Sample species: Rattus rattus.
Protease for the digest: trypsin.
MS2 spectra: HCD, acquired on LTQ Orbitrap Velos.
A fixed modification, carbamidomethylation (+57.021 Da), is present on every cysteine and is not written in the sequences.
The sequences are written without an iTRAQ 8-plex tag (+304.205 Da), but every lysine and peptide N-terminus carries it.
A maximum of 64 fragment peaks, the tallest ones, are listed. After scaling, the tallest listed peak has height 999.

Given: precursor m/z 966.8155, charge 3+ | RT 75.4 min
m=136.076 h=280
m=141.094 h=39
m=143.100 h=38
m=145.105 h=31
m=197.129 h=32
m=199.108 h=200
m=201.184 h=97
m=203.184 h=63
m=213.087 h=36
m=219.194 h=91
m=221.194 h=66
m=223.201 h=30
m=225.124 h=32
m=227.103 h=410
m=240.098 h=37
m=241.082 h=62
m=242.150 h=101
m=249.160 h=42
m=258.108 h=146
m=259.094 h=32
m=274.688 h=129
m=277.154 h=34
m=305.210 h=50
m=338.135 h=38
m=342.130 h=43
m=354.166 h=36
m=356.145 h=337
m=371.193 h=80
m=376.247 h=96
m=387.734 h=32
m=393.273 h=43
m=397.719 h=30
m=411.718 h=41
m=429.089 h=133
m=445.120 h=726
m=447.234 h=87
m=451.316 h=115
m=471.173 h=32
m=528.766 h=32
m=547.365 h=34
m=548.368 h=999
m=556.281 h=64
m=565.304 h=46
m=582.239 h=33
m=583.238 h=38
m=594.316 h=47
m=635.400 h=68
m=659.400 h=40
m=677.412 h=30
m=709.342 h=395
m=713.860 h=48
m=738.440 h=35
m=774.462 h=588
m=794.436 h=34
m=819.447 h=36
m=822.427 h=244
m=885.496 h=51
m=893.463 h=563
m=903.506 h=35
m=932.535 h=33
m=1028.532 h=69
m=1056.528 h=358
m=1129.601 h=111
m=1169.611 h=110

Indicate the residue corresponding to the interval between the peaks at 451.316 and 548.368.
Spacing 97.052 -> proline (P), residue mass 97.053.

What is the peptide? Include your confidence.
AW[+31.9898]DIAYLQEIDDPEEPEPK (0.90)

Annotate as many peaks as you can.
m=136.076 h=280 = imm(Y)
m=141.094 h=39 = ?
m=143.100 h=38 = ?
m=145.105 h=31 = ?
m=197.129 h=32 = ?
m=199.108 h=200 = internal PE-CO
m=201.184 h=97 = ?
m=203.184 h=63 = ?
m=213.087 h=36 = internal DP
m=219.194 h=91 = ?
m=221.194 h=66 = ?
m=223.201 h=30 = ?
m=225.124 h=32 = ?
m=227.103 h=410 = internal PE
m=240.098 h=37 = internal QE-H2O
m=241.082 h=62 = internal EE-H2O
m=242.150 h=101 = internal LQ
m=249.160 h=42 = internal YL-CO
m=258.108 h=146 = internal QE
m=259.094 h=32 = internal EE
m=274.688 h=129 = y2++
m=277.154 h=34 = internal YL
m=305.210 h=50 = cleaved tag
m=338.135 h=38 = internal PEE-H2O
m=342.130 h=43 = internal DPE
m=354.166 h=36 = ?
m=356.145 h=337 = internal PEE
m=371.193 h=80 = internal LQE
m=376.247 h=96 = b1
m=387.734 h=32 = y4++
m=393.273 h=43 = ?
m=397.719 h=30 = ?
m=411.718 h=41 = ?
m=429.089 h=133 = ?
m=445.120 h=726 = ?
m=447.234 h=87 = ?
m=451.316 h=115 = y1
m=471.173 h=32 = internal DPEE
m=528.766 h=32 = ?
m=547.365 h=34 = ?
m=548.368 h=999 = y2
m=556.281 h=64 = ?
m=565.304 h=46 = y7++
m=582.239 h=33 = internal PEEPE
m=583.238 h=38 = ?
m=594.316 h=47 = b2
m=635.400 h=68 = ?
m=659.400 h=40 = y3-H2O
m=677.412 h=30 = y3
m=709.342 h=395 = b3
m=713.860 h=48 = ?
m=738.440 h=35 = ?
m=774.462 h=588 = y4
m=794.436 h=34 = a4
m=819.447 h=36 = ?
m=822.427 h=244 = b4
m=885.496 h=51 = y5-H2O
m=893.463 h=563 = b5
m=903.506 h=35 = y5
m=932.535 h=33 = ?
m=1028.532 h=69 = a6
m=1056.528 h=358 = b6
m=1129.601 h=111 = y7
m=1169.611 h=110 = b7

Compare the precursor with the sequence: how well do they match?
The error is -6.4 ppm, given a calculated m/z of 966.8217.

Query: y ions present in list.
y1, y2, y3, y4, y5 and y7.

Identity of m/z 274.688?
That's y2++ at m/z 274.688, in other words the last 2 residues (PK), charge 2+.